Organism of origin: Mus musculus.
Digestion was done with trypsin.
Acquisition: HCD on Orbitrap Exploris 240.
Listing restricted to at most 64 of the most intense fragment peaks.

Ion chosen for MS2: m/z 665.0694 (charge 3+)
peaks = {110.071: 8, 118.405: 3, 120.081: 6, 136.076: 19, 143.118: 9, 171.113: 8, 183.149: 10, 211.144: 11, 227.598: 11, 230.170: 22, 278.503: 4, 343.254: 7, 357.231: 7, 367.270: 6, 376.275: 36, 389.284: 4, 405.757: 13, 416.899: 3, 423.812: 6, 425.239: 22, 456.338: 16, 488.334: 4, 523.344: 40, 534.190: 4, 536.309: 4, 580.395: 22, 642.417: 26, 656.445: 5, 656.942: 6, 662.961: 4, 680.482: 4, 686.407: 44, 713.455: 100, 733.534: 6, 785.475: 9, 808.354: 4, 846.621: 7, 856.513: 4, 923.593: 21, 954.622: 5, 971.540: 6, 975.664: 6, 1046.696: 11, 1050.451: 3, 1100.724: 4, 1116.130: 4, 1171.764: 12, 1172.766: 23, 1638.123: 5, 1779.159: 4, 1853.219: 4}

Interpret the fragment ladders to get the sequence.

Precursor: m/z 665.0694; charge: 3+; neutral mass: 1992.186 Da.

The y series goes from the C-terminus, and its starting value is water plus a proton (19.018):
y1 376.275: +357.257 = K(+229.16)
y2 523.344: +147.069 = F
y3 686.407: +163.063 = Y
y4 785.475: +99.068 = V
y5 856.513: +71.038 = A
y6 971.540: +115.027 = D
Interval from the last y ion to the full peptide (MH+): 1021.65 = a gap (residues unknown)

b series, read from the N-terminus, starting from a proton (1.007):
b1 343.254: +342.247 = L/I with the terminal +229.16
b2 456.338: +113.084 = L/I
b3 642.417: +186.079 = W
b4 713.455: +71.038 = A
b6 923.593: +210.138 = a gap that could be L/I + P

b 923.593 plus y 971.540 differs from the neutral mass plus two protons by 99.07 = V

These steps get as far as [+229.1629]-LLWA[210.138 Da]VDAVYFK[+229.1629], leaving the gaps open. L is written for L/I.

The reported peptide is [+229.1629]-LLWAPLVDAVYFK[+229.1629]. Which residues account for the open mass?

210.138: PL, 210.137 by calculation
Total: 1992.185 Da calculated, 1992.186 Da from the precursor.

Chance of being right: 0.99
Matched peaks:
- y1, 376.275
- y2, 523.344
- y3, 686.407
- y4, 785.475
- y5, 856.513
- y6, 971.540
- b1, 343.254
- b2, 456.338
- b3, 642.417
- b4, 713.455
- b6, 923.593
- internal AV-CO, 143.118
- internal AV, 171.113
- internal PL-CO, 183.149
- internal PL, 211.144
- internal PLVD, 425.239
- F immonium, 120.081
- Y immonium, 136.076
- cleaved tag, 230.170